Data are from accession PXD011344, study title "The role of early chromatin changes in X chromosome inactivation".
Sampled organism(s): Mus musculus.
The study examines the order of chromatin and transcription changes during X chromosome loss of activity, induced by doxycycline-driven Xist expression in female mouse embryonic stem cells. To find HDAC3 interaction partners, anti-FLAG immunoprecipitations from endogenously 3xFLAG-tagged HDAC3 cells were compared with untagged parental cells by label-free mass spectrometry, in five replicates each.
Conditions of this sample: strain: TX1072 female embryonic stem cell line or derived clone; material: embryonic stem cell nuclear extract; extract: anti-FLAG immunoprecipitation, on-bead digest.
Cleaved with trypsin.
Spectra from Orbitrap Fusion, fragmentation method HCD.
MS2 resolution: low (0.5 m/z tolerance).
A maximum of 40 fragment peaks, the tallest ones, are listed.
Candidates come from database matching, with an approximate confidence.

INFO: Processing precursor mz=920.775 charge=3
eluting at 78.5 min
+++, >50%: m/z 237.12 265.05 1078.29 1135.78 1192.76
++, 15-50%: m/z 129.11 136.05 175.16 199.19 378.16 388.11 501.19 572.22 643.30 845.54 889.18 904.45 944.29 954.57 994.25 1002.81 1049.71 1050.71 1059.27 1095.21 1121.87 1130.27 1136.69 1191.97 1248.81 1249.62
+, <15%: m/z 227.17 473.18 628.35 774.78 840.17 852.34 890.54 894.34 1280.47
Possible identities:
* TYLLDGSCMVEESGTLESQLEATKR (confidence 0.90)
PTMs: none; Elemental formula: C115H190N30O44S2; Theoretical neutral mass: 2759.2994 Da; Protein match: Spectrin alpha chain, non-erythrocytic 1 (Sptan1, P16546); Species: Mus musculus; Stretches of unproven order: T1-Y2, S7-C8, V10-E11, E12-S18, Q19-K24
Marked peaks: {"immonium Y": 136.05, "y1": 175.16, "a2": 237.12, "b2": 265.05, "b3": 378.16, "b4-H2O": 473.18, "y14++": 774.78, "y7": 845.54, "y16++": 889.18, "y17++": 954.57, "y19++": 1049.71, "y20++": 1078.29, "y21++": 1135.78, "y22++": 1191.97, "y23++": 1248.81}